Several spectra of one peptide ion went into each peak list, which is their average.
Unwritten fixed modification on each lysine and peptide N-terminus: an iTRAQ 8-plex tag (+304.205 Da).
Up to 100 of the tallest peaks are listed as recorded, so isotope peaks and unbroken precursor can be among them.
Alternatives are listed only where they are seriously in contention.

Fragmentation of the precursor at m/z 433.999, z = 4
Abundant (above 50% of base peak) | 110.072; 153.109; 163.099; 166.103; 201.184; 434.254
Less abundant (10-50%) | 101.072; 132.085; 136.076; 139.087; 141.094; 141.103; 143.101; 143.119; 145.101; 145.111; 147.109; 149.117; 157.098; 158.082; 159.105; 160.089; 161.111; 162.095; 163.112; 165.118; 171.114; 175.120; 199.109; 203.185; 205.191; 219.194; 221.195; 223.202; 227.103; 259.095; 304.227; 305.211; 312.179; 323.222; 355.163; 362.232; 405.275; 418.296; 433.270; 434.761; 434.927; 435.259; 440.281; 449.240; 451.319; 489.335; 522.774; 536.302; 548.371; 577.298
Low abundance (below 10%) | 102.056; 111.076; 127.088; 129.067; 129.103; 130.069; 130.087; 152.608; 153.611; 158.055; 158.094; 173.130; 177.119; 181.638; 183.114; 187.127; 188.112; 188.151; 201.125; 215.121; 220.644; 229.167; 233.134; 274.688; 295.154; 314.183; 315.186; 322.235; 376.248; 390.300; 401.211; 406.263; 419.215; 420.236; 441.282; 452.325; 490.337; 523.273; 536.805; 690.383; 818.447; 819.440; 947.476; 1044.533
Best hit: IAVTPEQLQHHR
Conf.: very strong, 99%
Alternatives: none found
Formula: C69[13C]7H125N24[15N]O21 | Theoretical neutral mass: 1731.9687 Da | Intensity explained: 23% | Backbone bonds with an ion: 10 of 11 | Protein: Heat shock protein HslJ (hslJ, P52644) | Protein positions: 23-34 | Residues the ladder does not order: V3-T4
Annotated peaks: 101.07 Q immonium | 102.06 E immonium | 110.07 H immonium | 111.08 H immonium isotope | 158.09 y1-NH3 | 175.12 y1 | 295.15 y2-NH3 | 305.21 cleaved tag | 312.18 y2 | 390.30 a1 | 401.21 y6-NH3 2+ | 418.30 b1 | 449.24 y3 | 489.34 b2 | 490.34 b2 isotope | 522.77 y8 2+ | 523.27 y8 2+ isotope | 577.30 y4 | 690.38 y5 | 818.45 y6 | 819.44 y6 isotope | 947.48 y7 | 1044.53 y8

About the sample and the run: Organism of origin: Escherichia coli. Fragmentation was carried out by HCD.